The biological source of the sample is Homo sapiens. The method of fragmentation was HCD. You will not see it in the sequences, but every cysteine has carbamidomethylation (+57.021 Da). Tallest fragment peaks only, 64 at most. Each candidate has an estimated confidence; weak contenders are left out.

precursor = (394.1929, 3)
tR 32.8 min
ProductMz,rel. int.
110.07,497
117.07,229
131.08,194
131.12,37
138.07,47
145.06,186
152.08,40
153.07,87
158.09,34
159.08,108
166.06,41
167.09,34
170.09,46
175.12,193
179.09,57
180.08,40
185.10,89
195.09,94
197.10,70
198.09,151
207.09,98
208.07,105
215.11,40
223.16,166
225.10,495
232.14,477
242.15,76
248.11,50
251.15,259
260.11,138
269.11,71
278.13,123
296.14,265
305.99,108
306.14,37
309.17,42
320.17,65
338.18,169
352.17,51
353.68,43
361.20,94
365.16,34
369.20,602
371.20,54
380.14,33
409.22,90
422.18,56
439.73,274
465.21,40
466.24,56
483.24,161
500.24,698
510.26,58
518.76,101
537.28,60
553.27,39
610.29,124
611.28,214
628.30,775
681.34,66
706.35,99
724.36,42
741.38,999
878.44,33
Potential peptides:
- GSASHLQMHGR | confident
Calculated monoisotopic mass: 1179.5567 Da
Precursor error: +0.1 ppm
Share of listed intensity explained: 86%
Protein: Zinc finger protein 433 (ZNF433, Q8N7K0)
Residues: 572-582
Precursor neutral mass: 1179.557 Da
Annotated peaks: y6 = 741.38; y5 = 628.30; y4 = 500.24; y3 = 369.20; imm(H) = 110.07; internal SH = 225.10; y2 = 232.14; y7++ = 439.73; internal ASH = 296.14; internal HL = 251.15; a2 = 117.07; y5-NH3 = 611.28; internal SA-CO = 131.08; y1 = 175.12; b2 = 145.06; internal SHL = 338.18; internal HL-CO = 223.16; y8++ = 483.24; b3-H2O = 198.09; internal ASH-H2O = 278.13; internal SA = 159.08; y9++ = 518.76; internal SH-H2O = 207.09; internal HG = 195.09; internal ASHL = 409.22; y3++ = 185.10; internal LQ = 242.15; internal MH = 269.11; internal SH-CO = 197.10; b7 = 681.34; internal SHL-H2O = 320.17; b5-H2O = 422.18; internal SHLQ = 466.24; y6++ = 371.20; y3-NH3 = 352.17; y6-NH3 = 724.36; y2-NH3 = 215.11; b6 = 553.27; y5-NH3++ = 306.14; internal HG-CO = 167.09; y1-NH3 = 158.09; y7 = 878.44